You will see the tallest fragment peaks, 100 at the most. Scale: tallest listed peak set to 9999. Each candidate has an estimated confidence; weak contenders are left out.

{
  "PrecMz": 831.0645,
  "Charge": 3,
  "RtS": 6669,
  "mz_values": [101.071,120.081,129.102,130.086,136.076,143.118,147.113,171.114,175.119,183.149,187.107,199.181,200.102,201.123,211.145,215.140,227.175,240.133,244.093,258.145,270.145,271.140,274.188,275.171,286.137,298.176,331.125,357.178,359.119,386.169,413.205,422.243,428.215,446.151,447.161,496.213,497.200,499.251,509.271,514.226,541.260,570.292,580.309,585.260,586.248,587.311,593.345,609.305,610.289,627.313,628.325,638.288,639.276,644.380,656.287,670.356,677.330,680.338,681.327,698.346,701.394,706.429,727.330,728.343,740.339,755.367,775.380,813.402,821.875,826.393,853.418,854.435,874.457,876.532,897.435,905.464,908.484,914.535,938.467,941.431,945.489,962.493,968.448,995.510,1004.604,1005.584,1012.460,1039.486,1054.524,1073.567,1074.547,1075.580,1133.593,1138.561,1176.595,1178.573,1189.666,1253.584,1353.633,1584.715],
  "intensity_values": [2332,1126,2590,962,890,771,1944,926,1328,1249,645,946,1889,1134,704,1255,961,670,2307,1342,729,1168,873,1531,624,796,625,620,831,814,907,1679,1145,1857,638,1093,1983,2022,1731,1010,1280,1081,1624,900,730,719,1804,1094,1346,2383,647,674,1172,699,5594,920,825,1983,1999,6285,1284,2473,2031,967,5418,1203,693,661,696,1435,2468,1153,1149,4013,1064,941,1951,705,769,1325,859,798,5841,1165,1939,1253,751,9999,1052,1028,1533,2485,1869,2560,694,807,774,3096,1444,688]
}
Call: QAAQDIAPLSDQDVADIC(+57.02)ASFQK (likely); QAAQDIAPISDQDVADIC(+57.02)ASFQK (long shot)
Identified fragments, taking the likeliest candidate: 101.071 is a1; 120.081 is F immonium; 129.102 is y1-H2O; 130.086 is y1-NH3; 143.118 is internal VA-CO; 147.113 is y1; 171.114 is internal VA; 183.149 is internal PL-CO; 200.102 is b2; 201.123 is internal LS; 211.145 is internal PL; 244.093 is internal QD; 258.145 is y2-NH3; 271.140 is b3; 275.171 is y2; 298.176 is internal PLS; 331.125 is internal SDQ; 357.178 is internal QDI; 359.119 is internal DQD; 386.169 is internal AAQD; 413.205 is internal PLSD; 422.243 is y3; 428.215 is internal AQDI; 446.151 is internal SDQD; 496.213 is b5-H2O; 497.200 is b5-NH3; 509.271 is y4; 514.226 is b5; 541.260 is internal PLSDQ; 580.309 is y5; 609.305 is b6-H2O; 610.289 is b6-NH3; 627.313 is b6; 656.287 is internal PLSDQD; 670.356 is a7; 680.338 is b7-H2O; 681.327 is b7-NH3; 698.346 is b7; 740.339 is y6; 853.418 is y7; 908.484 is b9; 968.448 is y8; 995.510 is b10; 1039.486 is y9; 1138.561 is y10; 1253.584 is y11; 1353.633 is b13

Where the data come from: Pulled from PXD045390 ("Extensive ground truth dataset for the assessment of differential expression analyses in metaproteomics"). The peptides result from digestion with trypsin. Note that the data were acquired on Orbitrap Exploris 480 with HCD fragmentation.